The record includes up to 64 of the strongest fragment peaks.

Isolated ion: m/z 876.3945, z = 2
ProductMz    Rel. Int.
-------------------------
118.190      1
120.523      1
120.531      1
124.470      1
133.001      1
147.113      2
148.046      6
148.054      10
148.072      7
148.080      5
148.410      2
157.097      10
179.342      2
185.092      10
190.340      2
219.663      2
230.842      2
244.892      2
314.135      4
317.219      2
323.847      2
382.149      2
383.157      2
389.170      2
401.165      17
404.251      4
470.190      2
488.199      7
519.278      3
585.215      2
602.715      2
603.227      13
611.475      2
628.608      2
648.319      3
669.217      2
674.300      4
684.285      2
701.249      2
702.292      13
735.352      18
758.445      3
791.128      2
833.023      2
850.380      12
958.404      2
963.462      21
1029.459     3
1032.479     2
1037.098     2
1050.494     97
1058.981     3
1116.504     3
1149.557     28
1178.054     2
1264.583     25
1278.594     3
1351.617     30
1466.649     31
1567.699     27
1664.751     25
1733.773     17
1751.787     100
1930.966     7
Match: SPTDSDVSLDSEDSGLK
Match probability: 0.99
PTMs: none | Chemical formula: C70H114N18O34 | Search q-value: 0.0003 | Measured neutral mass: 1750.774 Da | Order not shown by the fragments: G15-L16
Fragment assignments: y1 147.11, a2 157.10, b2 185.09, int. PTD 314.14, y3 317.22, b4-H2O 383.16, b4 401.17, y4 404.25, b5-H2O 470.19, b5 488.20, y5 519.28, b6-H2O 585.22, b6 603.23, y6 648.32, a7 674.30, b7-H2O 684.29, b7 702.29, y7 735.35, y8 850.38, y9 963.46, y10-H2O 1032.48, y10 1050.49, y11 1149.56, y12 1264.58, y13 1351.62, y14 1466.65, y15 1567.70, y16 1664.75, precursor 1751.79

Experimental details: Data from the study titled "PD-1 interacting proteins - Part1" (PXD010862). Organism of origin: Mus musculus. The study identifies proteins interacting with the coinhibitory receptor PD-1 in primary mouse CD4+ effector T cells by affinity purification of endogenously Twin-Strep-tagged PD-1 followed by mass spectrometry. Cells from PD-1-OST knock-in mice and from wild-type control mice were left unstimulated or treated with pervanadate for 2, 5 or 15 min, in three independent biological replicates. Sample details: material: CD4+ effector T cells; extract: Strep-Tactin affinity purification of PD-1 complexes. The protease used was trypsin. MS instrument: Orbitrap Fusion Lumos. Note that fragments of known charge are reported as if singly charged.